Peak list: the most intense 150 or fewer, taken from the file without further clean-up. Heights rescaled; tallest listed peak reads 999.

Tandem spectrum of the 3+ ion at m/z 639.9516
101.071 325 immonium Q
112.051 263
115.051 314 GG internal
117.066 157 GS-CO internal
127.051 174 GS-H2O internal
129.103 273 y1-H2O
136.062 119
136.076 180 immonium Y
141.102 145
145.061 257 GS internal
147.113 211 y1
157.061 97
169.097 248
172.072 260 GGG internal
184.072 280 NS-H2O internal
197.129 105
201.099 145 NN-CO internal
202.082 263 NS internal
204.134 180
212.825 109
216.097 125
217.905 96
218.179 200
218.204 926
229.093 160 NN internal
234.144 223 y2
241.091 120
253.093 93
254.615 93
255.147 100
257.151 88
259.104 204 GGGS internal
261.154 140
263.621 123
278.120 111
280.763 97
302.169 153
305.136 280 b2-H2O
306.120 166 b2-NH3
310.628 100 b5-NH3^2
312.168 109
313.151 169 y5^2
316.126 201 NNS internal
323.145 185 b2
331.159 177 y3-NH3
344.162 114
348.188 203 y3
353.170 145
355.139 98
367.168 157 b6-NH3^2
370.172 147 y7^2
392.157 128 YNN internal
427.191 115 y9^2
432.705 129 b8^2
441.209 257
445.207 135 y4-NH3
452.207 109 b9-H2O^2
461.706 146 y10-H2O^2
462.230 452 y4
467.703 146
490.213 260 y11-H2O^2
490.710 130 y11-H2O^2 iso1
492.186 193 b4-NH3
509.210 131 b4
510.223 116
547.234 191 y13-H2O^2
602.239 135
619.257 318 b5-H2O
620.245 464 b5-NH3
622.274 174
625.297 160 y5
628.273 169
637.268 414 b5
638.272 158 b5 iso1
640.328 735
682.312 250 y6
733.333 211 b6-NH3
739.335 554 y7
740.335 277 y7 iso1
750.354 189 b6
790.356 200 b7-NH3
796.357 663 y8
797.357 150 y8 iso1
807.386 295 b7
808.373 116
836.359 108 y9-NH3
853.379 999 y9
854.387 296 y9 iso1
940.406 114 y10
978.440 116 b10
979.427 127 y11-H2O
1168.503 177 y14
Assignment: [Carbamidomethyl]-QHGEQLGGGGSGGGGYNNSK (0.50) / QH[Carbamidomethyl]GEQLGGGGSGGGGYNNSK (0.25)

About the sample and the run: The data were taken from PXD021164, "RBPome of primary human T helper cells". In terms of species, the sample is from Homo sapiens. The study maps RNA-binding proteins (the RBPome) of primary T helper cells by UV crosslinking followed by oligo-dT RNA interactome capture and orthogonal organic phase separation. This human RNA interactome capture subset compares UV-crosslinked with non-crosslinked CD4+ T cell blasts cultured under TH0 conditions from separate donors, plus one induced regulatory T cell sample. The sample: material: CD4+ T helper cells (TH0 culture); treatment: UV crosslinking; extract: oligo-dT RNA interactome capture eluate, RNase treated. The protein sample was treated with trypsin for digestion. The mass spectrometer used was Q Exactive HF, with HCD as the fragmentation method.